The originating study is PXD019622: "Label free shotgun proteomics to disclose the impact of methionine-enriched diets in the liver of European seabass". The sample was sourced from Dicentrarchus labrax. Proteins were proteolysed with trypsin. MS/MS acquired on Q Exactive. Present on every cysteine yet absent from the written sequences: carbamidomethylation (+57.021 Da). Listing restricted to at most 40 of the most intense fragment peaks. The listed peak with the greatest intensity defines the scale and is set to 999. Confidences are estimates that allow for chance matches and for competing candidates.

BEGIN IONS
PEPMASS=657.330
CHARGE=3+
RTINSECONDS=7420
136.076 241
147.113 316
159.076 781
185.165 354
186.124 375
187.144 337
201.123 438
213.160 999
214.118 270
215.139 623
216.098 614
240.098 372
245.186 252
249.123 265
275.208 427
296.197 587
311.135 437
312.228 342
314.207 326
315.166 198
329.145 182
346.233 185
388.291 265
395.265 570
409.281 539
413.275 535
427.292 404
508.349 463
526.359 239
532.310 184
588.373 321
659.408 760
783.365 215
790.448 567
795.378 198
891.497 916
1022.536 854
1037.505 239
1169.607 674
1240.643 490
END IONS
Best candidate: SATNVEQAFMTMAAEIKK
Match probability: 99%
Molecular formula: C84H140N22O28S2; Monoisotopic mass: 1968.9649 Da; Intensity explained: 43%; Backbone bonds with an ion: 11 of 17; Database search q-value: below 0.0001; Species: Dicentrarchus labrax; Measured neutral mass: 1968.968 Da; Order not shown by the fragments: S1-A2, T3-Q7, A14-E15
Fragment ions:
mz,ion
147.11,y1
159.08,b2
275.21,y2
311.14,internal EQA-H2O
315.17,internal TNV
329.15,internal EQA
388.29,y3
588.37,y5
659.41,y6
783.37,b8-H2O
790.45,y7
891.50,y8
1022.54,y9
1169.61,y10
1240.64,y11